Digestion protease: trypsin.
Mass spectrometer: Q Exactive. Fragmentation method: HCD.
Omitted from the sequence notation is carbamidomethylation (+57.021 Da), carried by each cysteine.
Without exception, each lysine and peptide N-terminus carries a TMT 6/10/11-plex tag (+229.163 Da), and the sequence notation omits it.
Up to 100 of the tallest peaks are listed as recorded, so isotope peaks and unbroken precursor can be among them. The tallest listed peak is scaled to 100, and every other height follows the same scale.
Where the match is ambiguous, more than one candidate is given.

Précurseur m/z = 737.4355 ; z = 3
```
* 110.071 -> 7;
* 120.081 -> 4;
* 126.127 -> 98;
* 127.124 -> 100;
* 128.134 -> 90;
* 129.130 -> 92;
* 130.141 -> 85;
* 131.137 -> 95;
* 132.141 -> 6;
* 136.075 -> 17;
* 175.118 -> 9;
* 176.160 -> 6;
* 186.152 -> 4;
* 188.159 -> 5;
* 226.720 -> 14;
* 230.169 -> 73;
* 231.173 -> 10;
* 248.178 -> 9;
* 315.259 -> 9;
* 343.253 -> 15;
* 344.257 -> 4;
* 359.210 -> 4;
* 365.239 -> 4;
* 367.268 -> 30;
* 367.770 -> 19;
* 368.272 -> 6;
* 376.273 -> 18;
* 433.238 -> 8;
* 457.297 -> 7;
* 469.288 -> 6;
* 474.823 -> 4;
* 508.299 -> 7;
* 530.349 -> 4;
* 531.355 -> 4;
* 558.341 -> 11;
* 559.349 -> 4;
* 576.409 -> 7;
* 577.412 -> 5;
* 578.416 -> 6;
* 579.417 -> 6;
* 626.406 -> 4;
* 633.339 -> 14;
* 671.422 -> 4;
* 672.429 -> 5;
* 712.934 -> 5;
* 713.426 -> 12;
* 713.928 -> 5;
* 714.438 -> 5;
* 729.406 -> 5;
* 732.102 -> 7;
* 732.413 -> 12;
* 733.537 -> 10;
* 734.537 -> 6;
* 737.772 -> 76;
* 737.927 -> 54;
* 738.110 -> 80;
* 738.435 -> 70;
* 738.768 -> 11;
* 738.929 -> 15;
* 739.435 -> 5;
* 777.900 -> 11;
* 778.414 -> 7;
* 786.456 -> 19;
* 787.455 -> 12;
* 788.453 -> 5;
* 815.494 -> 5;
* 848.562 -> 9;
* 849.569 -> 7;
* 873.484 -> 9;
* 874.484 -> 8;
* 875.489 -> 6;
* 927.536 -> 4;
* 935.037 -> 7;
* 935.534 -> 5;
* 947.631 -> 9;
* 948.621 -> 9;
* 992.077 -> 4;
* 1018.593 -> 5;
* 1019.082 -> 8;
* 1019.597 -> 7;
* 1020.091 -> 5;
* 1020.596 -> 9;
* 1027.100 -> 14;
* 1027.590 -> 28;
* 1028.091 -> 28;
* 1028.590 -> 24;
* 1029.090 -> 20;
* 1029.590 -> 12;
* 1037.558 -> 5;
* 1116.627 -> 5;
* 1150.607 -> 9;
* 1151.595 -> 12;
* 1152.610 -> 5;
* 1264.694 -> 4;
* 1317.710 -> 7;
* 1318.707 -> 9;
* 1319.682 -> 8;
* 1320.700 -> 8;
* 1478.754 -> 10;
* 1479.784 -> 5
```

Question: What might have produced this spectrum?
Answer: LNTLDSYNIVDKK
Probability: 99%
Could also be: n/a

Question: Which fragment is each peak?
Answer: reporter ion at 126.127, reporter ion at 127.124, reporter ion at 128.134, reporter ion at 129.130, reporter ion at 130.141, reporter ion at 131.137, reporter ion isotope at 132.141, imm(Y) at 136.075, tag ion at 230.169, tag ion isotope at 231.173, a1 at 315.259, b1 at 343.253, b1 isotope at 344.257, y2(2+) at 367.268, y2(2+) isotope at 367.770, y2(2+) 2nd isotope at 368.272, y1 at 376.273, b2 at 457.297, a3 at 530.349, b3 at 558.341, b3 isotope at 559.349, b4 at 671.422, y8(2+) at 712.934, y2 at 733.537, y2 isotope at 734.537, b5 at 786.456, b5 isotope at 787.455, b5 2nd isotope at 788.453, y3 at 848.562, y3 isotope at 849.569, b6 at 873.484, b6 isotope at 874.484, b6 2nd isotope at 875.489, y4 at 947.631, y4 isotope at 948.621, b8 at 1150.607, b8 isotope at 1151.595, b8 2nd isotope at 1152.610